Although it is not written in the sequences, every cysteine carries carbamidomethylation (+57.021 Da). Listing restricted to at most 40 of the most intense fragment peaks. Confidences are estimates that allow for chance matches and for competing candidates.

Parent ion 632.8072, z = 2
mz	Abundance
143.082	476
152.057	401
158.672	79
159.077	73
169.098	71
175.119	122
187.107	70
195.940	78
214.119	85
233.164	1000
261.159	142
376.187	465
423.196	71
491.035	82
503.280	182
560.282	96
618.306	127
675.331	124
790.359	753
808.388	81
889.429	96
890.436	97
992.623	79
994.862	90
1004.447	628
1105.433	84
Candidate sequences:
#1 IFDVDGN[Deamidated]GALDK (prob. 0.98)
PTMs: deamidation on N7
Molecular formula: C55H85N13O21
Monoisotopic mass: 1263.5983 Da
Mass error: +1.2 ppm
Share of listed intensity explained: 64%
Cleavages seen: 6 of 11
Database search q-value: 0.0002
Protein match: Calcium uptake protein 1 homolog, mitochondrial (micu-1, Q95PZ2)
Organism: Caenorhabditis elegans
Residues the ladder does not order: I1-F2, G8-K12
Peak identities:
503.280: y5
618.306: y6
675.331: y7
790.359: y8
889.429: y9
1004.447: y10
261.159: b2
376.187: b3
233.164: a2
890.436: y9 M+1

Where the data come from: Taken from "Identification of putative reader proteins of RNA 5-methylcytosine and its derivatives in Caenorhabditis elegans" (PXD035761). Organism(s): Caenorhabditis elegans. Experimental condition: material: whole worm lysate, RNA bait pulldown; time: gravid adult; medium: NGM plates with E. coli HB101. Peptides were produced with trypsin as the protease. What were the spectra measured on? Q Exactive. The software merged each recognised isotope cluster into one peak at charge 1.